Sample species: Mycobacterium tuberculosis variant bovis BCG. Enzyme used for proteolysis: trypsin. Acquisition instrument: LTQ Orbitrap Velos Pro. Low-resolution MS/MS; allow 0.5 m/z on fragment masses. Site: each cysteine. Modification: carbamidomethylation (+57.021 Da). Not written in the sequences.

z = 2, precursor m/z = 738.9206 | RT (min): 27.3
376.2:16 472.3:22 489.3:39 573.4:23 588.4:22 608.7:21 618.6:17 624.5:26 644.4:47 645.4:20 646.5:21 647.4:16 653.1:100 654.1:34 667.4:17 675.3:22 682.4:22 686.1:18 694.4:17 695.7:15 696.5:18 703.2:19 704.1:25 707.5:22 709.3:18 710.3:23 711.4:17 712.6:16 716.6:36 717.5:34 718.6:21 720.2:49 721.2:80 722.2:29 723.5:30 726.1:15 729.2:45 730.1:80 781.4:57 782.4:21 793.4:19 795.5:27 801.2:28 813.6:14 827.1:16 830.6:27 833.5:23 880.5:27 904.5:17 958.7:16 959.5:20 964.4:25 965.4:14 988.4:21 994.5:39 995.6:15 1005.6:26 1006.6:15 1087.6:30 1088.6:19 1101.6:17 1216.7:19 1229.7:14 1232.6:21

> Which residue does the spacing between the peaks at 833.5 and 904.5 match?
Subtraction gives 71.0, which matches the residue mass of alanine (A) (71.0).

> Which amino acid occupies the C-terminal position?
It is arginine (R).

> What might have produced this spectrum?
1. GLAAAVNVHATPTVR: very strong

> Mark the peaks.
472.3  y4
573.4  y5
644.4  y6
781.4  y7
880.5  y8
994.5  y9
618.6  y12++
696.5  b8
833.5  b9
904.5  b10
1005.6  b11
730.1  parent-H2O++
645.4  y6 13C
782.4  y7 13C
995.6  y9 13C
1006.6  b11 13C

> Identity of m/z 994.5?
That peak, m/z 994.5, is y9: the last 9 residues (NVHATPTVR), charge 1+.